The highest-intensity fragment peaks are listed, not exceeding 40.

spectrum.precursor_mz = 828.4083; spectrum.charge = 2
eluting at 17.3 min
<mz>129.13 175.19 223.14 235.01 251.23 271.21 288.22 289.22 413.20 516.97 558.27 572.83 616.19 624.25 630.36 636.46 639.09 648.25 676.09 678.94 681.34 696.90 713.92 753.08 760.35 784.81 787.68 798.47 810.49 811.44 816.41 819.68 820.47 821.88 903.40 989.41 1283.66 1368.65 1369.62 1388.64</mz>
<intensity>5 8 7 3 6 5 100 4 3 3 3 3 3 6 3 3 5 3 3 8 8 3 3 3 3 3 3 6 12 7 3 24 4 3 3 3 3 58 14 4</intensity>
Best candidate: HIEEDEVRSSADLR
Chance of being right: 99%
Close rivals: -
Molecular formula: C67H110N22O27; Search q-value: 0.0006; Precursor neutral mass: 1654.802 Da
Interpreted peaks:
175.19: y1
223.14: a2
251.23: b2
271.21: y2-NH3
288.22: y2
516.97: y9++
624.25: b5
630.36: y6-H2O
648.25: y6
819.68: p-H2O++
903.40: y8
1368.65: b12
1369.62: b12 13C
1388.64: y12-NH3

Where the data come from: The sample was taken from Sus scrofa domesticus. Recorded for this sample: strain: Duroc; material: seminal plasma extracellular vesicles; method: nano-LC C18, Orbitrap Fusion Lumos, positive mode, data-dependent acquisition. The protein sample was treated with trypsin for digestion. The spectra were recorded with HCD fragmentation. Expect fragment mass errors of up to 0.5 m/z.